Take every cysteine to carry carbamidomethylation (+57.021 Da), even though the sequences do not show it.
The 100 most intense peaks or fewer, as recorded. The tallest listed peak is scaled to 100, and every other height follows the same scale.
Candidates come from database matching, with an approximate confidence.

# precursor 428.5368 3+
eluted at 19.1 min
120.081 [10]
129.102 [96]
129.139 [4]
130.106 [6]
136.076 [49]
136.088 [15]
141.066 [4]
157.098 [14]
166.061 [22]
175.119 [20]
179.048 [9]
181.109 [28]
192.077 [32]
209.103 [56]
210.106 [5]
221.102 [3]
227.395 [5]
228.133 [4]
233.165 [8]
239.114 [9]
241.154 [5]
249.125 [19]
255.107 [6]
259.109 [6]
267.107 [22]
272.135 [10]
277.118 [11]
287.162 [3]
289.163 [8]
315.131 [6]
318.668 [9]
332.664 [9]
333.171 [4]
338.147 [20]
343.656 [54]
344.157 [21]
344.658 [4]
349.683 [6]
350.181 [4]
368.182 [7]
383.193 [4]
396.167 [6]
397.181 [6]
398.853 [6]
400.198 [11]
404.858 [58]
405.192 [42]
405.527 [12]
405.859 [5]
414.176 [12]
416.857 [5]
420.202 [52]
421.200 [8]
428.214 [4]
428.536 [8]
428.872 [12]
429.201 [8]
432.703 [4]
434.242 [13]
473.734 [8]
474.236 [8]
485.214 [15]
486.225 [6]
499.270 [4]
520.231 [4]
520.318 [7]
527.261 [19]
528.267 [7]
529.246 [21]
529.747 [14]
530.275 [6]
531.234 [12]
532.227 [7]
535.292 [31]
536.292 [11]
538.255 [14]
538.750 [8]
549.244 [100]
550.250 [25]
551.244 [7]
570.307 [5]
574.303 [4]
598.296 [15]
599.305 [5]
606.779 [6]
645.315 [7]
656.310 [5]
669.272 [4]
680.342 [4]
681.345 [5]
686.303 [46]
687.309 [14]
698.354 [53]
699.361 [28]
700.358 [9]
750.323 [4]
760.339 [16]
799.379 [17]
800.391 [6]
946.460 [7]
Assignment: AHEFLHEMNR [99%]
Theoretical neutral mass: 1282.5877 Da
Mass error: +0.7 ppm
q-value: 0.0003
Organism: Escherichia coli
Stretches of unproven order: none
What each peak is: 120.081 immonium F, 175.119 y1, 181.109 a2, 209.103 b2, 210.106 b2 13C, 239.114 HE-CO internal, 249.125 EF-CO internal, 259.109 EF-H2O internal, 267.107 HE internal, 272.135 y2-NH3, 277.118 EF internal, 289.163 y2, 338.147 b3, 343.656 y5^2, 344.157 y5^2 13C, 344.658 y5^2 13C2, 368.182 b6^2, 396.167 HEF-H2O internal, 400.198 y6^2, 404.858 y9^3, 405.192 y9^3 13C, 405.527 y9^3 13C2, 405.859 y9^3 13C3, 414.176 HEF internal, 420.202 y3, 428.536 parent^3, 428.872 parent^3 13C, 432.703 b7^2, 473.734 y7^2, 474.236 y7^2 13C, 485.214 b4, 527.261 HEFL internal, 528.267 HEFL internal 13C, 529.246 y8-H2O^2, 529.747 y8-H2O^2 13C, 531.234 y4-H2O, 532.227 y4-NH3, 538.255 y8^2, 549.244 y4, 550.250 y4 13C, 570.307 a5, 598.296 b5, 599.305 b5 13C, 606.779 y9^2, 669.272 y5-NH3, 686.303 y5, 687.309 y5 13C, 799.379 y6, 946.460 y7

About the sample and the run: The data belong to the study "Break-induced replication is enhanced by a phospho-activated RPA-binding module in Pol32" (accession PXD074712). The study covers Escherichia coli and Saccharomyces cerevisiae. Recorded for this sample: material: recombinant Trx-Pol32 RBM (aa 248-264) fusion protein expressed in E. coli; treatment: in vitro kinase reaction with TAP-tagged Cdc7. Cleaved with trypsin. Instrument: Orbitrap Exploris 480, HCD.